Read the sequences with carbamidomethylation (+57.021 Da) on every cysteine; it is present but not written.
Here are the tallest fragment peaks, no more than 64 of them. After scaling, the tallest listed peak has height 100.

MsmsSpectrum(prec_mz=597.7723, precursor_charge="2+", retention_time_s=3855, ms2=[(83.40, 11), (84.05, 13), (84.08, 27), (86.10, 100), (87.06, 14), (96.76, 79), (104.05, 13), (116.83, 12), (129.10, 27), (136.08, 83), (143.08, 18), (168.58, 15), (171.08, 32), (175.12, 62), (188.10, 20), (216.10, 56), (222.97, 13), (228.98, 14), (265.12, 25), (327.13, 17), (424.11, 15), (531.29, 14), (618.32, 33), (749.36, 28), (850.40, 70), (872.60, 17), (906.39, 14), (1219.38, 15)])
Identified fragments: imm. E-H2O at 84.05 | imm. L/I at 86.10 | a1+ at 87.06 | imm. M at 104.05 | y1+ at 175.12 | a2+ at 188.10 | b2+ at 216.10 | b3-H2O+ at 327.13 | y4+ at 531.29 | y5+ at 618.32 | y6+ at 749.36 | y7+ at 850.40
Plausible peptides:
* NTETMSENLR (confidence 99%)
Molecular formula: C46H79N15O20S; Mass error: -3.9 ppm; Protein: AAA+ ATPase domain-containing protein (TRIADDRAFT_26755, B3RZM6); Order not shown by the fragments: N1-T2, E7-L9

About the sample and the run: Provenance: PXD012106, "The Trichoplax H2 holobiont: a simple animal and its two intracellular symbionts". Origin (species): Trichoplax sp. H2. FASP digestion of pooled Trichoplax (10 or 30 animals), 0.8-3 ug peptide, nanoLC 75 cm C18 column with 460 min gradient, Q Exactive Plus. The sample: material: whole animals. The digesting enzyme was trypsin. Precursor fragmentation: HCD.